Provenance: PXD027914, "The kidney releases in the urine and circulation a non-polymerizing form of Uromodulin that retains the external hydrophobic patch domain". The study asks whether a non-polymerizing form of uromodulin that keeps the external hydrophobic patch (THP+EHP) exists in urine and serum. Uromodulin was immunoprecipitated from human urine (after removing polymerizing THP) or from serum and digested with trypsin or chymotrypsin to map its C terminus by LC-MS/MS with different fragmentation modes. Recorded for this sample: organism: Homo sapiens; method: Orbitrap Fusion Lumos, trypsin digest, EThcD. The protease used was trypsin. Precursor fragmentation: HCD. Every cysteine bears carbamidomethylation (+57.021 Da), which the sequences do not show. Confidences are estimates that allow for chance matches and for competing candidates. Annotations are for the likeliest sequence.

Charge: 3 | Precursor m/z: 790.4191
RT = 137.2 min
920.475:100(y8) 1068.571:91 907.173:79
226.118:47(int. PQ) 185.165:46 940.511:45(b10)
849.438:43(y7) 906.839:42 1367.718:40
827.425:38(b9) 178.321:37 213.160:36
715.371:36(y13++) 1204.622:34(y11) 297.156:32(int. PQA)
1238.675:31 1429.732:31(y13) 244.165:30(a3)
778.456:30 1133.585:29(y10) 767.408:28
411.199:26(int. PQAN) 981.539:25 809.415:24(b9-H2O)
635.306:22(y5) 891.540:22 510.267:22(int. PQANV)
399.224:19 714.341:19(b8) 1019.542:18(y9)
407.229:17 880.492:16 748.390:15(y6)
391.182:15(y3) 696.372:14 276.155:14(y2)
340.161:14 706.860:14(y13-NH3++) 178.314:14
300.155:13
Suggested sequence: GLTGEQGAIIPQANVATLMLDEK, very strong, 99%
Molecular formula: C102H173N27O35S | Backbone bonds with an ion: 12 of 22 | Neutral mass: 2368.235 Da